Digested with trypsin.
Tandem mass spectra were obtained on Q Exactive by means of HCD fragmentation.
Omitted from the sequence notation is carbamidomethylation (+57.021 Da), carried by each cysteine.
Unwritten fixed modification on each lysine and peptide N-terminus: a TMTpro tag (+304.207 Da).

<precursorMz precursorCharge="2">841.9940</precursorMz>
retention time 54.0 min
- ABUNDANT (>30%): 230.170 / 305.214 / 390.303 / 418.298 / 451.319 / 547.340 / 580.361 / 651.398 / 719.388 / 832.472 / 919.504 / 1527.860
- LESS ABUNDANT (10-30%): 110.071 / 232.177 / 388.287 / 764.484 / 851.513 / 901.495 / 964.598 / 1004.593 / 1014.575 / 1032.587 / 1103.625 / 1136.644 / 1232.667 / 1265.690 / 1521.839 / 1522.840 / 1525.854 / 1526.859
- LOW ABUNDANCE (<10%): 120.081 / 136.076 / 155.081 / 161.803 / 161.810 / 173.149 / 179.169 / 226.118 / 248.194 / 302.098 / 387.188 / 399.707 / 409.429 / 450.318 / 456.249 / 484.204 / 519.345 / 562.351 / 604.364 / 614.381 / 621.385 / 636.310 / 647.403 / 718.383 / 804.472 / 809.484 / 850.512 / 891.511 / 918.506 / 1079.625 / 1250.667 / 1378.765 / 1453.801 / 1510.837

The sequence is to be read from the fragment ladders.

The precursor m/z of 841.9940 at charge 2+ translates to a neutral mass of 1681.973 Da.

y series | from C-terminus | start H2O + H+ (19.018):
y1 451.319: +432.301 = K(+304.21)
y2 580.361: +129.042 = E
y3 651.398: +71.037 = A
y4 764.484: +113.086 = L/I
y5 851.513: +87.029 = S
y6 964.598: +113.085 = L/I
y7 1079.625: +115.027 = D
y8 1136.644: +57.019 = G
y9 1265.690: +129.046 = E
What is left from the last y ion to MH+: 417.29 = L/I with the terminal +304.21

b series, reading in from the N-terminus, initial value a proton (1.007):
b1 418.298: +417.291 = L/I with the terminal +304.21
b2 547.340: +129.042 = E
b3 604.364: +57.024 = G
b4 719.388: +115.024 = D
b5 832.472: +113.084 = L/I
b6 919.504: +87.032 = S
b7 1032.587: +113.083 = L/I
b8 1103.625: +71.038 = A
b9 1232.667: +129.042 = E
From the end of the b ladder to the whole peptide (MH+, less water): 432.30 = K(+304.21)

Assigned peptide LEGDLSLAEK, theoretical mass 1681.975 Da. Note that the steps do not separate L from I.

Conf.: 0.99
Identified fragments: 302.098 is internal-EGD, 305.214 is whole tag, 390.303 is a1, 418.298 is b1, 451.319 is y1, 519.345 is a2, 547.340 is b2, 562.351 is y2-18, 580.361 is y2, 604.364 is b3, 651.398 is y3, 719.388 is b4, 764.484 is y4, 804.472 is a5, 832.472 is b5, 851.513 is y5, 891.511 is a6, 901.495 is b6-18, 919.504 is b6, 964.598 is y6, 1004.593 is a7, 1014.575 is b7-18, 1032.587 is b7, 1079.625 is y7, 1103.625 is b8, 1136.644 is y8, 1232.667 is b9, 1265.690 is y9